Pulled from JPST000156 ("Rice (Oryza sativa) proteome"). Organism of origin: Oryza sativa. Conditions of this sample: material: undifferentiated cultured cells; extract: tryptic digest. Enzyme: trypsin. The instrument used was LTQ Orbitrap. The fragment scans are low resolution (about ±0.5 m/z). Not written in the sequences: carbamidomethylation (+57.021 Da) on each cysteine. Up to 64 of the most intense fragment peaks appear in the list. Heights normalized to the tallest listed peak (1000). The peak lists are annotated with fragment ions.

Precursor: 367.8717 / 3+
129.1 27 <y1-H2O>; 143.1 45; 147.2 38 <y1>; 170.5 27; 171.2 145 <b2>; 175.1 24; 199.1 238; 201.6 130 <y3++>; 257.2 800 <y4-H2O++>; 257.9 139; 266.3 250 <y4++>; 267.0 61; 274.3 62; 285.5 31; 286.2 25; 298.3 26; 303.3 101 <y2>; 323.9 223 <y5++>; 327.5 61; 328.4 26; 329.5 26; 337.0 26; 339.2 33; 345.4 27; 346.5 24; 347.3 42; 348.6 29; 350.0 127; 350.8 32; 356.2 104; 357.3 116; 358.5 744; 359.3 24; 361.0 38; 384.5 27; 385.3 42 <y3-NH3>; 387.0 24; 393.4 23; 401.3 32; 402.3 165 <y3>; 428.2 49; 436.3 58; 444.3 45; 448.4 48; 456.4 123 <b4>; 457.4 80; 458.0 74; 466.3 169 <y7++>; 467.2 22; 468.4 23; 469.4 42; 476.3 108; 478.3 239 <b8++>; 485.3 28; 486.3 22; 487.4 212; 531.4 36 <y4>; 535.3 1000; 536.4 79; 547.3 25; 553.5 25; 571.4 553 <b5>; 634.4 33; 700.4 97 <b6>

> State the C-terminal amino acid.
K = lysine.

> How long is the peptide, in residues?
9 residues long.

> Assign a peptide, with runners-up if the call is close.
GLREDEVRK
Confidence: confident, 99%
Alternatives: none close

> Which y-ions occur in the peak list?
y1, y2, y3, y4, y5 and y7.

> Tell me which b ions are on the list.
b2, b4, b5, b6 and b8.

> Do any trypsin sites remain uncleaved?
2, C-terminal to R3 and R8.